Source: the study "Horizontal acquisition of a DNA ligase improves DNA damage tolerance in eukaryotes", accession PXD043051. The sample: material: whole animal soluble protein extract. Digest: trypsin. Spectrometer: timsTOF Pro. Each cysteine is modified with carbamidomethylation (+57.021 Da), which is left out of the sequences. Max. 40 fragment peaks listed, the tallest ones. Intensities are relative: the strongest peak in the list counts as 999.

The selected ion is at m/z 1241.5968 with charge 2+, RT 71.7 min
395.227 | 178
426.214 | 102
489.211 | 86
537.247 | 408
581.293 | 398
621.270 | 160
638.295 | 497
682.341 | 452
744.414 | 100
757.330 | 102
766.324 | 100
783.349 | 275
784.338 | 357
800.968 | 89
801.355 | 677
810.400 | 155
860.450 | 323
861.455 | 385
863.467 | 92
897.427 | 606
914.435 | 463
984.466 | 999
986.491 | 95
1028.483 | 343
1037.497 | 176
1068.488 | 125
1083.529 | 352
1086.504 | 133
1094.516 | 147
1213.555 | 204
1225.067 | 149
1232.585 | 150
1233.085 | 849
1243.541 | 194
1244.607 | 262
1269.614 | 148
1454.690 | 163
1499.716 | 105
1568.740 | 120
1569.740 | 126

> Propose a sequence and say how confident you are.
FFNQTYINGQWVSSQTGETFK [very high, 99%]

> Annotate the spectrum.
  395.23 y3
  537.25 b4
  581.29 y5
  621.27 b5-NH3
  638.30 b5
  682.34 y6
  783.35 b6-H2O
  784.34 b6-NH3
  801.36 b6
  810.40 y7
  897.43 y8
  914.44 b7
  984.47 y9
  1028.48 b8
  1037.50 y18(2+)
  1068.49 b9-NH3
  1083.53 y10
  1094.52 y19(2+)
  1213.56 b10
  1232.59 prec-H2O(2+)
  1233.09 prec-NH3(2+)
  1269.61 y11
  1454.69 y13
  1568.74 y14
  1569.74 y14 M+1

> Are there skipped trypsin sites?
None were missed.